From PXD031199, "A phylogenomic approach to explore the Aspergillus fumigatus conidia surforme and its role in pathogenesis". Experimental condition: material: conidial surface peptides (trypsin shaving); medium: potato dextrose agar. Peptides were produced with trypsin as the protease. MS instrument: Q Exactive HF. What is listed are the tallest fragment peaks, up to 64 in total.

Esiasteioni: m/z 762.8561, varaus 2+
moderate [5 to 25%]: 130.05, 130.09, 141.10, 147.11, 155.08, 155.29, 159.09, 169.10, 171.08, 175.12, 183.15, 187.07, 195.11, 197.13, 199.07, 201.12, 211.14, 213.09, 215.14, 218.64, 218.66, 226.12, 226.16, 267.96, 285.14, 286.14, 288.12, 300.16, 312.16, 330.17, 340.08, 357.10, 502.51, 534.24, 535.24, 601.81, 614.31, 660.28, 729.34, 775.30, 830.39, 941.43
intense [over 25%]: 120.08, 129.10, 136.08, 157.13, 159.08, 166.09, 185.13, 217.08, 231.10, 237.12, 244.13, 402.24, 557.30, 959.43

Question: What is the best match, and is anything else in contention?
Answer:
1. LADKEGDTEITDAF, probability 99%

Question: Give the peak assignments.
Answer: 166.09: y_1, 237.12: y_2, 185.13: b_2, 300.16: b_3, 557.30: b_5, 614.31: b_6, 729.34: b_7, 830.39: b_8, 959.43: b_9, 941.43: b_9-H2O, 157.13: a_2, 288.12: TDA internal, 312.16: ITD-H2O internal, 330.17: ITD internal, 120.08: immonium F

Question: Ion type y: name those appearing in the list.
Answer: y1 and y2.

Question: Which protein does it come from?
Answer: Elongation factor 3 (ALT_3142, A0AAN4PGB8, Aspergillus lentulus), residues 1011 to 1024; number of other genes with the same peptide: 1.

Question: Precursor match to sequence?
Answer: Compared with the calculated m/z (762.8568), the error amounts to -1.0 ppm.

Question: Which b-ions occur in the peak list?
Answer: b2, b3, b5, b6, b7, b8 and b9.